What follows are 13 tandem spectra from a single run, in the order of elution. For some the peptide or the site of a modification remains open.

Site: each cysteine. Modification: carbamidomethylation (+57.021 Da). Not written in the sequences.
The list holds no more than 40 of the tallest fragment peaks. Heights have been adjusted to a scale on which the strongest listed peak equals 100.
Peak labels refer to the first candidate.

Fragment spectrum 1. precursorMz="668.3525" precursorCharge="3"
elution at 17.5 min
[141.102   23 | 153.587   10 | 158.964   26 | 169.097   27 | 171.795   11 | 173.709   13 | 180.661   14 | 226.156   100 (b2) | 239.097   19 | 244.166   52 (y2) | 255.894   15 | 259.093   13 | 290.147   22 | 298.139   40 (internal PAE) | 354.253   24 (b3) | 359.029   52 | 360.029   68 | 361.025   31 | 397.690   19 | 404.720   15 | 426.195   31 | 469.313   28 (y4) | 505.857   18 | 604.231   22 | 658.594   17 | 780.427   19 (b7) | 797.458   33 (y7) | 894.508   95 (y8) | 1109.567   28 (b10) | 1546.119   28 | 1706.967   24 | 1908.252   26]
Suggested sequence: KPKPAEEEEAPAEQPKPK (fairly high)
Theoretical neutral mass: 2002.0371 Da
Mass error: -0.7 ppm
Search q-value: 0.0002
Specificity: one end was not made by the enzyme
Residues the ladder does not order: K1-P2, P4-E7, E8-A10, A12-Q14, P15-K16, P17-K18

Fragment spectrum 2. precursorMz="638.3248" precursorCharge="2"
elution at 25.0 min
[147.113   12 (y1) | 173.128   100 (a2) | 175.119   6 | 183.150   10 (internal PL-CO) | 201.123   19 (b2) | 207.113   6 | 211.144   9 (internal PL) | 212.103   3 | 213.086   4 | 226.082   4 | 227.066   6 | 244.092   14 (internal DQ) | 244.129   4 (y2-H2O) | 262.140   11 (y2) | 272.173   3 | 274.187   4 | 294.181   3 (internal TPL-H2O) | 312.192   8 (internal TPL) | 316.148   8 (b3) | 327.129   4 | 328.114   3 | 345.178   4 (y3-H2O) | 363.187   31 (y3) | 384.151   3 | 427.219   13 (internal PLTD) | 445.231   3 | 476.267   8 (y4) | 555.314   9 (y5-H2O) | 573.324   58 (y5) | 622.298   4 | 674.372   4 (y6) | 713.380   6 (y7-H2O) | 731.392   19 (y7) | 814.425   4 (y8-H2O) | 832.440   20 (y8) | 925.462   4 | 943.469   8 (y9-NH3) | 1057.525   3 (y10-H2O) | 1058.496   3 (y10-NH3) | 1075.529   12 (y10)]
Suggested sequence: SIDQTGTPLTDK (high)
Theoretical neutral mass: 1274.6354 Da
Mass error: -0.3 ppm
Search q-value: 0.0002
Specificity: one end was not made by the enzyme
Residues the ladder does not order: S1-I2

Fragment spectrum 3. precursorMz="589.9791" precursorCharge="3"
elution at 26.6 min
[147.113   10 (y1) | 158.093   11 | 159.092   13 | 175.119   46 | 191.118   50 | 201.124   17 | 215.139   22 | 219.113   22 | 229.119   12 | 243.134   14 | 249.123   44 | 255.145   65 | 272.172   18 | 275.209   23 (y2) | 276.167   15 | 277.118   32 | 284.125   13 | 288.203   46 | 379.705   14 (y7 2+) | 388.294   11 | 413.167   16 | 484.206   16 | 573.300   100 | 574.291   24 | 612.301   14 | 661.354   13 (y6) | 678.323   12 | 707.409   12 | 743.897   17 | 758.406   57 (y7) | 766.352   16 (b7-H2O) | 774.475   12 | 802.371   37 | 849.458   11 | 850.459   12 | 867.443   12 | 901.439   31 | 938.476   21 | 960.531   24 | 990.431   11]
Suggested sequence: QQLQN[Deamidated]GNLLPGEEAKK (low); QQLQNGN[Deamidated]LLPGEEAKK (very low)

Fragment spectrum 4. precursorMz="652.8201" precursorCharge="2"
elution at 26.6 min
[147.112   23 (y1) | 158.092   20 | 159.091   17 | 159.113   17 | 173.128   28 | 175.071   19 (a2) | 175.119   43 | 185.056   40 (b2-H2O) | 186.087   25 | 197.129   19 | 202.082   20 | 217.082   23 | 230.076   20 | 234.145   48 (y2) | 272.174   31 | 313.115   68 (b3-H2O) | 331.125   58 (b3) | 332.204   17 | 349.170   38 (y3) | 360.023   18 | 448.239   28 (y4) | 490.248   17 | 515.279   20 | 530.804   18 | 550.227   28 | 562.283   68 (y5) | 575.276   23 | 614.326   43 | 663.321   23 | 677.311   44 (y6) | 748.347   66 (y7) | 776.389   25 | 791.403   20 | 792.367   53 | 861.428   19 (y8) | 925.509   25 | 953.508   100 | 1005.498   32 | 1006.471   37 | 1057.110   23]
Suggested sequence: DSQILAN[Deamidated]NVDSK (fairly high); DSQILANN[Deamidated]VDSK (very low)
Too few site-determining ions to place the modification firmly.
Theoretical neutral mass: 1303.6256 Da
Mass error: +0.1 ppm
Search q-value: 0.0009
Residues the ladder does not order: D1-Q3

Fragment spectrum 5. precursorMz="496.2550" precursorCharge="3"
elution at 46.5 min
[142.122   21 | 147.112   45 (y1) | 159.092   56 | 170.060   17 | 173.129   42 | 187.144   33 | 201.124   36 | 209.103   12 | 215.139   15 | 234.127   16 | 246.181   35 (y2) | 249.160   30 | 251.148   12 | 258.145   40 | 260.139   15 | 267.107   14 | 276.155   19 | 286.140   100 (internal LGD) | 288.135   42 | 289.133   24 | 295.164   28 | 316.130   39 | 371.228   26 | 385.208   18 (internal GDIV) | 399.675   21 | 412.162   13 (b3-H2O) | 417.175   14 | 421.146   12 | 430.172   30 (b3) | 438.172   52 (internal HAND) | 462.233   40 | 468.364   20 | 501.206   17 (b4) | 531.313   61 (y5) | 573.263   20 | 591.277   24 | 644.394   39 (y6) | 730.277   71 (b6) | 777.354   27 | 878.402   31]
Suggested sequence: YEHANDLLGDIVK (high)
Theoretical neutral mass: 1485.7464 Da
Mass error: -2.1 ppm
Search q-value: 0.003
Specificity: one end was not made by the enzyme
Residues the ladder does not order: Y1-H3, N5-D6, G9-I11

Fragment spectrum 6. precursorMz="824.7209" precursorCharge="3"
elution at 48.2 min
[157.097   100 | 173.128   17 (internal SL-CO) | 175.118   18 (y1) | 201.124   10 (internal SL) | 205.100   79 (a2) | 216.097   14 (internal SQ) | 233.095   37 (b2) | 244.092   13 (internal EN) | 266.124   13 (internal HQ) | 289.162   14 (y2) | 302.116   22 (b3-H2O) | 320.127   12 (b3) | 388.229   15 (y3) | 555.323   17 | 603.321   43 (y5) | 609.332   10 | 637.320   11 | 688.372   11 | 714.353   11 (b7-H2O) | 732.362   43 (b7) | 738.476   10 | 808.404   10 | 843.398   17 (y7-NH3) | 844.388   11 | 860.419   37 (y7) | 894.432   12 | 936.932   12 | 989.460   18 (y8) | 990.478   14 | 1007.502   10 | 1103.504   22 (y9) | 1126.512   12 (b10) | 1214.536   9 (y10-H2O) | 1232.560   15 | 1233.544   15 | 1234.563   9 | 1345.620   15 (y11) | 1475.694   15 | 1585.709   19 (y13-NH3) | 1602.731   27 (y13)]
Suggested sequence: TMSLGELHQELENEQESQVNR with an M+1 precursor (high)
Theoretical neutral mass: 2470.1394 Da
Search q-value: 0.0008
Residues the ladder does not order: T1-M2, L4-L7, Q9-E10, L11-E12, Q15-E16, S17-Q18

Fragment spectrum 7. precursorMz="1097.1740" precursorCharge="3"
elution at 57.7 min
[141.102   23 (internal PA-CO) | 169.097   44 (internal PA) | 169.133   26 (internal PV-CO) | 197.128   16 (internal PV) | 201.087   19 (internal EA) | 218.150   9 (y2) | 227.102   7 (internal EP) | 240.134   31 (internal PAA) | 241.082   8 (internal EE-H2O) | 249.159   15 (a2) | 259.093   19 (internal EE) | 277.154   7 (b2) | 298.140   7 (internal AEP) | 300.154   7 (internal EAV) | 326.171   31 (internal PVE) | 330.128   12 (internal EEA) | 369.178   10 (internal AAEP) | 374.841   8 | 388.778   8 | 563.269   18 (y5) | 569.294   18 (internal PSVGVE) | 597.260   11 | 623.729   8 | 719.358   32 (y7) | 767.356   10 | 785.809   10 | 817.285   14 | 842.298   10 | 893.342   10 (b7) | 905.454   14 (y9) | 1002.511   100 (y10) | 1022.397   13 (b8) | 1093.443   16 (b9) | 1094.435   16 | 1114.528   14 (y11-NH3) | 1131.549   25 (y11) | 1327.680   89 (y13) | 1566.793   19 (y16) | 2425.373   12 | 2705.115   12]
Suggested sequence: YIDEDQEEAVEEAAEPAAPVEPSVGVESEAK with an M+2 precursor (fairly high)
Theoretical neutral mass: 3286.4889 Da
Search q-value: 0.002
Residues the ladder does not order: Y1-I2, D3-E7, V10-E15, P16-A18, P19-V20, S23-V24, G25-V26, E27-E29, A30-K31

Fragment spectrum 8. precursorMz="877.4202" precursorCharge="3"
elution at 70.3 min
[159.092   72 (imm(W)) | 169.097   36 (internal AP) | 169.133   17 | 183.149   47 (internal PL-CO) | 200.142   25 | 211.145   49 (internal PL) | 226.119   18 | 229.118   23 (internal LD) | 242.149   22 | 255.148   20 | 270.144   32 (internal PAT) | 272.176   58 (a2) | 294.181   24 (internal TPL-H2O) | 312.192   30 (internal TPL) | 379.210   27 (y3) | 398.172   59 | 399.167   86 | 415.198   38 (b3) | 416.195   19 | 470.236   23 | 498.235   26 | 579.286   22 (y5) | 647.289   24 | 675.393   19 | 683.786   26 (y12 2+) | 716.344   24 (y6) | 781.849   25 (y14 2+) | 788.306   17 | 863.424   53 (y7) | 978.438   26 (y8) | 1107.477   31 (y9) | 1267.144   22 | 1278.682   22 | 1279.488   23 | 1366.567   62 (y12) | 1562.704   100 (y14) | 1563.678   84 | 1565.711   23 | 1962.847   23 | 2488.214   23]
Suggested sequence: WLDAPATPLTPVSGDEDFHAEFGR with an M+2 precursor (fairly high)
Theoretical neutral mass: 2627.2292 Da
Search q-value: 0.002
Residues the ladder does not order: W1-D3, A4-T10, P11-V12, S13-D15, A20-E21, F22-R24

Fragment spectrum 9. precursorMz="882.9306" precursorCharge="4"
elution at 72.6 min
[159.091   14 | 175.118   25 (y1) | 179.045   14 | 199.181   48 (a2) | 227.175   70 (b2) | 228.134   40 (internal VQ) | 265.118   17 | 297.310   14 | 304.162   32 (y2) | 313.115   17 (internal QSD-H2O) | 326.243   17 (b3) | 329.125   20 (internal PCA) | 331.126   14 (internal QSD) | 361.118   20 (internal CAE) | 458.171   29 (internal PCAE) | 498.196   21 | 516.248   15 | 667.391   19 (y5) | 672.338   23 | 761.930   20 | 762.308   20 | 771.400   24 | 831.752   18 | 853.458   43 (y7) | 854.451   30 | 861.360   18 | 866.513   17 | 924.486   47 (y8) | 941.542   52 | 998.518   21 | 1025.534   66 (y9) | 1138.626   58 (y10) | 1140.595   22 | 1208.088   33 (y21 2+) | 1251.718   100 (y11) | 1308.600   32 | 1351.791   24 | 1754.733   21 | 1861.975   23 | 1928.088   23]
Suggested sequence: LLVQSDPCAEYEQFSSGEHVLLTAGELHLER with an M+1 precursor (low); LLVQ[Deamidated]SDPCAEYEQFSSGEHVLLTAGELHLER (very low); LLVQSDPCAEYEQ[Deamidated]FSSGEHVLLTAGELHLER (very low)
Either deamidation, or the instrument picked a heavier isotope.

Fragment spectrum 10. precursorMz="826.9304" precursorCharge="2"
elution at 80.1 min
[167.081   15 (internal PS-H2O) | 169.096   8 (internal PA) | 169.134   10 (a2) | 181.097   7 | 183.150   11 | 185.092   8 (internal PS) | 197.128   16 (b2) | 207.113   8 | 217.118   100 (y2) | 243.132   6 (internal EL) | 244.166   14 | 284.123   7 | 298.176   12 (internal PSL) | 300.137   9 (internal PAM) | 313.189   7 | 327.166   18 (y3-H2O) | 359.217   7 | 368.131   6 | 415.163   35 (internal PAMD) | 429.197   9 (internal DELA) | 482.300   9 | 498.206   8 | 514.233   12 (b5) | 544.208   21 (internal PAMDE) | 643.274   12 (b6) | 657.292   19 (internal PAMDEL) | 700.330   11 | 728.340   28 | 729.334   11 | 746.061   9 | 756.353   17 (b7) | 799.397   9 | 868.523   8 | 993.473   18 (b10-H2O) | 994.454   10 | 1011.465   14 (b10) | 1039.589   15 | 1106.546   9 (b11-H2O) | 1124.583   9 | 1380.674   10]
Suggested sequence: VPAMDELAPSLIAQPT (fairly high)
Theoretical neutral mass: 1651.8491 Da
Mass error: -1.7 ppm
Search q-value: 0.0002
Specificity: one end was not made by the enzyme
Residues the ladder does not order: V1-P2, A3-D5, A8-S10, L11-Q14, P15-T16

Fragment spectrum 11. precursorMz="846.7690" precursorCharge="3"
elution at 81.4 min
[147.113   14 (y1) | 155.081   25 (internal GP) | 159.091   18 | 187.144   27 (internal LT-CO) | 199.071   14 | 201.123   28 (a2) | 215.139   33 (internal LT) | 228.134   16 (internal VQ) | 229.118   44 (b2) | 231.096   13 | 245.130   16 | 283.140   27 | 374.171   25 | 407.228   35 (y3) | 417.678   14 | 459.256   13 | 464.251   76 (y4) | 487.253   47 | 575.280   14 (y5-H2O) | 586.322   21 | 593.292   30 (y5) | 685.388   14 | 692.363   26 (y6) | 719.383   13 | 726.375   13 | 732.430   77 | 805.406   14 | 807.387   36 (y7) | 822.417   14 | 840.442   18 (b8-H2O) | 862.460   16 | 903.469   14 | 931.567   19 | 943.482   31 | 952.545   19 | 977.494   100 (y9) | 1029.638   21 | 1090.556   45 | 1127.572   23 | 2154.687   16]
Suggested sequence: VELTSLTNVQAEYLGLDVEGPYK (fairly high)
Theoretical neutral mass: 2537.2901 Da
Mass error: -1.9 ppm
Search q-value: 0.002
Specificity: one end was not made by the enzyme
Residues the ladder does not order: V1-E2, L3-L14, G15-L16, P21-Y22

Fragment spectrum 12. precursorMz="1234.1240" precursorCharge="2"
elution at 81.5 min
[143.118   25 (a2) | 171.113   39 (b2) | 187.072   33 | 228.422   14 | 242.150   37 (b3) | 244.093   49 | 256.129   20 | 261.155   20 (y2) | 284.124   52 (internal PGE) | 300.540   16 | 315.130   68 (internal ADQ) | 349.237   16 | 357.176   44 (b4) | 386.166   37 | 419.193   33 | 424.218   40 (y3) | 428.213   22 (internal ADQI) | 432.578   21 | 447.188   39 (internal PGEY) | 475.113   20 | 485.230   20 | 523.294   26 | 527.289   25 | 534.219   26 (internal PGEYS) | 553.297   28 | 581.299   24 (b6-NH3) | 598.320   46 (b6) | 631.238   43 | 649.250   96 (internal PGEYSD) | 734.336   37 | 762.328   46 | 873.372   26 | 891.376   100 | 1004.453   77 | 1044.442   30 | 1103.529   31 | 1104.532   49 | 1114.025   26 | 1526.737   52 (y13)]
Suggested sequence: AVADQIVMLPGEYSDIEIVYNK (fairly high)
Theoretical neutral mass: 2466.2352 Da
Mass error: -0.7 ppm
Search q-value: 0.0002
Specificity: one end was not made by the enzyme
Residues the ladder does not order: A1-V2, Q5-I6, V7-L9, P10-V19, N21-K22

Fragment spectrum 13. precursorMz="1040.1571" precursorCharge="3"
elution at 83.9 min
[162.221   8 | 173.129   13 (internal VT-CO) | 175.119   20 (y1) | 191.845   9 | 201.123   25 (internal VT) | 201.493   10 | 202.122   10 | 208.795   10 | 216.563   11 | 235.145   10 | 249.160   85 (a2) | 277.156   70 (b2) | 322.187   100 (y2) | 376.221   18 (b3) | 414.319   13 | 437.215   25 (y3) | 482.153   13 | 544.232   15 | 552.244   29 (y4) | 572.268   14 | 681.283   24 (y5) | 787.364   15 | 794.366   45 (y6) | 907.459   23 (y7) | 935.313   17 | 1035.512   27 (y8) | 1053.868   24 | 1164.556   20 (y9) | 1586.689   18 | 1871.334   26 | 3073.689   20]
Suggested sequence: IYVTEN[Deamidated]GTSLKGENDMSLEQILEDDFR with an M+1 precursor (medium); IYVTENGTSLKGEN[Deamidated]DMSLEQILEDDFR with an M+1 precursor (very low)

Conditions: The analysed material came from Madurella mycetomatis. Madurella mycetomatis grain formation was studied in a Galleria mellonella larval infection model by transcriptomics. Mycelia grown 7 days in iron-deplete medium, ground in liquid nitrogen, SDS lysis, FASP tryptic digest; 250 ng peptides on Dionex RSLCnano with Q Exactive, 2 h 13 min gradient, Top15 DDA; Proteome Discoverer search. enzyme=trypsin. Instrument = Q Exactive; fragmentation = HCD.